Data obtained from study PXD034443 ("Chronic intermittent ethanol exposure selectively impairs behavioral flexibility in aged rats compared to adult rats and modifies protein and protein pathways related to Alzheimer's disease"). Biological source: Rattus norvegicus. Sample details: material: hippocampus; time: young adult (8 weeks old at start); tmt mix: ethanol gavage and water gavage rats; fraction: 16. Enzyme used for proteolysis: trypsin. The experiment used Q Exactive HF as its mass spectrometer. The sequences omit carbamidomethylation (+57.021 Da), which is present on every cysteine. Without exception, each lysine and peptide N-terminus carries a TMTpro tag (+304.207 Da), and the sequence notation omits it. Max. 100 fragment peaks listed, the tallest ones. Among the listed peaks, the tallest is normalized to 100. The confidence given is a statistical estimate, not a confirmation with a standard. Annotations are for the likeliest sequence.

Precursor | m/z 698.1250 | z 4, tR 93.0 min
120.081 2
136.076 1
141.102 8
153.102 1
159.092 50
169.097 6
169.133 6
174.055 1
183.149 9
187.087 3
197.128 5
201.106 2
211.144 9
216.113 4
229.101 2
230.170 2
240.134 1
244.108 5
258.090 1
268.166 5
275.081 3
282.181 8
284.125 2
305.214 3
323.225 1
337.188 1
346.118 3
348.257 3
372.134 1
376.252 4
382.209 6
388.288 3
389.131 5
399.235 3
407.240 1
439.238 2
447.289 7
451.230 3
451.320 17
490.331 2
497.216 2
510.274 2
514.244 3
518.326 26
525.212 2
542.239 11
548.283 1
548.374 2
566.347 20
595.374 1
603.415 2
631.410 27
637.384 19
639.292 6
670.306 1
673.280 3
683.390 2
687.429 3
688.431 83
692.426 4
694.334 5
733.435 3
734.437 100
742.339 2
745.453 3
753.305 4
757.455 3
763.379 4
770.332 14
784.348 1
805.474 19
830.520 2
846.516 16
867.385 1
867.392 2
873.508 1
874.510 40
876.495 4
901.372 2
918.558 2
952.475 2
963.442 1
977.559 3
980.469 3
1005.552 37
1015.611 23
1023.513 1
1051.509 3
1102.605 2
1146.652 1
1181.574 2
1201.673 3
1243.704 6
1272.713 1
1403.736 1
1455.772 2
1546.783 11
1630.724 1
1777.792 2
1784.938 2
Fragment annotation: 141.10 = internal AP-CO | 159.09 = imm. W | 169.10 = internal AP | 169.13 = internal PV-CO | 183.15 = internal PL-CO | 197.13 = internal PV | 201.11 = internal MP-CO | 211.14 = internal PL | 216.11 = internal GW-CO | 229.10 = internal MP | 240.13 = internal APA | 244.11 = internal GW | 258.09 = internal CP | 268.17 = internal PVA | 275.08 = internal NC | 282.18 = internal PLA | 284.13 = internal PAD | 305.21 = tag ion | 346.12 = internal ANC | 348.26 = a1 | 372.13 = internal NCP | 376.25 = b1 | 382.21 = internal PVAN | 389.13 = internal CPM | 439.24 = internal PMPL | 447.29 = b2 | 451.32 = y1 | 490.33 = a3 | 510.27 = internal PMPLA | 518.33 = b3 | 542.24 = internal PVANC | 566.35 = y2 | 603.42 = a4 | 631.41 = b4 | 637.38 = y3 | 639.29 = internal PVANCP | 688.43 = b5 | 734.44 = y4 | 805.47 = y5 | 846.52 = a6 | 874.51 = b6 | 918.56 = y6 | 977.56 = a7 | 1005.55 = b7 | 1015.61 = y7 | 1102.61 = b8 | 1146.65 = y8 | 1201.67 = b9 | 1243.70 = y9 | 1272.71 = b10 | 1403.74 = y10 | 1546.78 = b12 | 1784.94 = y14
Potential peptides:
* AAAIGWMPVANCPMPLAPADK - 0.99
Molecular formula: C113[13C]14H203N27[15N]4O32S3
Theoretical neutral mass: 2788.4724 Da
Precursor error: -0.5 ppm
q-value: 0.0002
Neutral mass: 2788.471 Da
Stretches of unproven order: none